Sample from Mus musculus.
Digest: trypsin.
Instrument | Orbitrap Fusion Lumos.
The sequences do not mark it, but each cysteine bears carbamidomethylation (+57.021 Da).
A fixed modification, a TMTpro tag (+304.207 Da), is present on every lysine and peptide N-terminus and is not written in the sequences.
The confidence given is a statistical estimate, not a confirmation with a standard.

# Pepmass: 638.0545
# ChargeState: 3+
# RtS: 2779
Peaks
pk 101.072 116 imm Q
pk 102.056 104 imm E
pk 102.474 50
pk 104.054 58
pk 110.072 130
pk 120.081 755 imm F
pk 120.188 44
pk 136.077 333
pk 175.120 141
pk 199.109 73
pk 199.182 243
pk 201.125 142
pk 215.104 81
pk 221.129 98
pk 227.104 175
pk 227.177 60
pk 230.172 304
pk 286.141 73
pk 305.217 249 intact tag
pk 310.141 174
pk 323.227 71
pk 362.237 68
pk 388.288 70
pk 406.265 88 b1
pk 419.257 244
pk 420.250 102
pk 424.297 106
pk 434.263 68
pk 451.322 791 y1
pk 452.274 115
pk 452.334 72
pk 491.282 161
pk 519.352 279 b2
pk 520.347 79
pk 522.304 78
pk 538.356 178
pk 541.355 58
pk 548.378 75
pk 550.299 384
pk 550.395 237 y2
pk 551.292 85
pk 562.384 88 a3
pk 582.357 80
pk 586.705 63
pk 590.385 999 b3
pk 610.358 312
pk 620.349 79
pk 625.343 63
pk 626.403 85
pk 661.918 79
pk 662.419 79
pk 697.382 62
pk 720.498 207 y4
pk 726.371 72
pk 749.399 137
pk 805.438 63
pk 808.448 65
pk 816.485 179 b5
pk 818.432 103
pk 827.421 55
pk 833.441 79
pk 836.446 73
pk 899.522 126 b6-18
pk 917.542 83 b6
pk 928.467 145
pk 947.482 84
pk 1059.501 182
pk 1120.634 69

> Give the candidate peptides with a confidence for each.
TLAPETFQGLVK 99%

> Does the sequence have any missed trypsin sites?
There are none.

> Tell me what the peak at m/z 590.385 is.
The peak at m/z 590.385 is b3: the first 3 residues (TLA), charge 1+.

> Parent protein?
Reticulon-4 receptor-like 1 (Rtn4rl1, Q8K0S5), residues 115 to 126.

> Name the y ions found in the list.
y1, y2 and y4.